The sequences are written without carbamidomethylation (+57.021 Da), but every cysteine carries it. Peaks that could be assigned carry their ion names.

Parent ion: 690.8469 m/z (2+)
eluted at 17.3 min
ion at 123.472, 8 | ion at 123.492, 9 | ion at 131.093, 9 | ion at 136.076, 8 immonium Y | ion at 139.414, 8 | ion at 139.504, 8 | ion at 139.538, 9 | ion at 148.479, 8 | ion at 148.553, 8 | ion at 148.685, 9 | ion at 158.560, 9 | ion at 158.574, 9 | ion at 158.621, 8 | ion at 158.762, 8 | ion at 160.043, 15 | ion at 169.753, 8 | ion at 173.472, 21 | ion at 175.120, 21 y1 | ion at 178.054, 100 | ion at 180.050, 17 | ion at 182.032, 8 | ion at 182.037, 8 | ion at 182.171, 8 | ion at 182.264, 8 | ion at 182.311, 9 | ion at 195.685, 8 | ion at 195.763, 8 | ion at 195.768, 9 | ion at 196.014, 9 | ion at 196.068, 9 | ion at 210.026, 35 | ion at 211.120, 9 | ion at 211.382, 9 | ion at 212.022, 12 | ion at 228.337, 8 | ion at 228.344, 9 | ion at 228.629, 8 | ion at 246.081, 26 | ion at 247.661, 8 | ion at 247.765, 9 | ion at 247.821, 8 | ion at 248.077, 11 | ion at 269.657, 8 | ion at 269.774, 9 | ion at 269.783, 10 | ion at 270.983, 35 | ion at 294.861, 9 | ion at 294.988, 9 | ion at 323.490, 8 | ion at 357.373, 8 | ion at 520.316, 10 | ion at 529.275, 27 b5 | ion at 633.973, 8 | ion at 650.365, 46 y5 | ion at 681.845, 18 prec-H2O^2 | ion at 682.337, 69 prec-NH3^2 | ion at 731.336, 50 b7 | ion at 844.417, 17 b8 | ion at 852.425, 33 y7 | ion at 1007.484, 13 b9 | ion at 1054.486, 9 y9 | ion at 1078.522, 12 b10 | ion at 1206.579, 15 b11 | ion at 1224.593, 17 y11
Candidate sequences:
* RGISDSDIYAQR 99%
Mods: none | Calculated mass: 1379.6793 Da | Mass error: -0.1 ppm | Intensity explained: 36% | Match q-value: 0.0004 | Taxon: Kuenenia stuttgartiensis | Observed mass: 1379.679 Da | Residues whose order the peaks leave open: G2-I3, S4-D5, S6-D7

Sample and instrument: Sample species: Candidatus Kuenenia stuttgartensis. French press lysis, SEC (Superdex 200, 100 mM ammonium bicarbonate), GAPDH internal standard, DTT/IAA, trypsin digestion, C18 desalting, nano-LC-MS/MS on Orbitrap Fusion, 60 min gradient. Sample details: run type: fraction series; strain: CSTR1; material: cell extract; extract: size exclusion fraction F18 (0.5 mL); fraction: F18. Proteolysis: trypsin. Acquired on Orbitrap Fusion with HCD.